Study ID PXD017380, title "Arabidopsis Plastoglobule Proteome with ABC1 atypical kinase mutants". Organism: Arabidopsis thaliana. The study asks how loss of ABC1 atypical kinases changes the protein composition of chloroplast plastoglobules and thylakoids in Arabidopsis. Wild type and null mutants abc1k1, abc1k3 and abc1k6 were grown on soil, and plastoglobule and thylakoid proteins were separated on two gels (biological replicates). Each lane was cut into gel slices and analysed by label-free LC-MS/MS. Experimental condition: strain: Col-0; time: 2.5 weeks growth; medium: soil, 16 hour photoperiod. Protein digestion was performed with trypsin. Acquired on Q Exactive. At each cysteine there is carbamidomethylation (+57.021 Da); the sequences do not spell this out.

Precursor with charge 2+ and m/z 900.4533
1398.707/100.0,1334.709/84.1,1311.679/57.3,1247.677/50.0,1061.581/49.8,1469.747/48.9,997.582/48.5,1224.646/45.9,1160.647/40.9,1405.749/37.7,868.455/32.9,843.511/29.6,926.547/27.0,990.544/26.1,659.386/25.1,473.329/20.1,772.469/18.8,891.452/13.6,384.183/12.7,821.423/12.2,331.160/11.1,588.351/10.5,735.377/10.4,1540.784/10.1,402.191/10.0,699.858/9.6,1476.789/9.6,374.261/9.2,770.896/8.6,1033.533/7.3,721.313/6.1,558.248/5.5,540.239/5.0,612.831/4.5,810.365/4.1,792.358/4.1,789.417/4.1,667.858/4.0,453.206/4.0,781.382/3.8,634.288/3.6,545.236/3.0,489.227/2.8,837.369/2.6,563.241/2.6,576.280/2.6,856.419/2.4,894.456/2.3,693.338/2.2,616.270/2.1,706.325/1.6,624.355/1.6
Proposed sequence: SATAASSYAM[Oxidation]ALADVAKR
Estimated confidence: confident, 99%
Mods: oxidation on M10
Molecular formula: C75H126N22O27S
Precursor mass error: +2.1 ppm
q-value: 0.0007
Source protein: ATP synthase subunit delta, chloroplastic (ATPD, Q9SSS9)
Residues: 48-65
Organism: Arabidopsis thaliana
Residues whose order the peaks leave open: S1-A2, D14-R18
Fragment matches:
1398.707/100.0 [y13],1334.709/84.1 [y13-64],1311.679/57.3 [y12],1247.677/50.0 [y12-64],1061.581/49.8 [y10],1469.747/48.9 [y14],997.582/48.5 [y10-64],1224.646/45.9 [y11],1160.647/40.9 [y11-64],1405.749/37.7 [y14-64],868.455/32.9 [precursor-64^2],843.511/29.6 [y8],926.547/27.0 [y9-64],990.544/26.1 [y9],659.386/25.1 [y6],473.329/20.1 [?],772.469/18.8 [y7],891.452/13.6 [precursor-18^2],384.183/12.7 [?],821.423/12.2 [y16^2],331.160/11.1 [b4],588.351/10.5 [y5],735.377/10.4 [y14^2],1540.784/10.1 [y15],402.191/10.0 [?],699.858/9.6 [y13^2],1476.789/9.6 [y15-64],374.261/9.2 [?],770.896/8.6 [y15^2],1033.533/7.3 [?],721.313/6.1 [b8-18],558.248/5.5 [b7-18],540.239/5.0 [?],612.831/4.5 [y11^2],810.365/4.1 [b9],792.358/4.1 [b9-18],789.417/4.1 [y16-64^2],667.858/4.0 [y13-64^2],453.206/4.0 [?],781.382/3.8 [?],634.288/3.6 [?],545.236/3.0 [?],489.227/2.8 [b6],837.369/2.6 [?],563.241/2.6 [?],576.280/2.6 [?],856.419/2.4 [?],894.456/2.3 [?],693.338/2.2 [?],616.270/2.1 [?],706.325/1.6 [?],624.355/1.6 [?]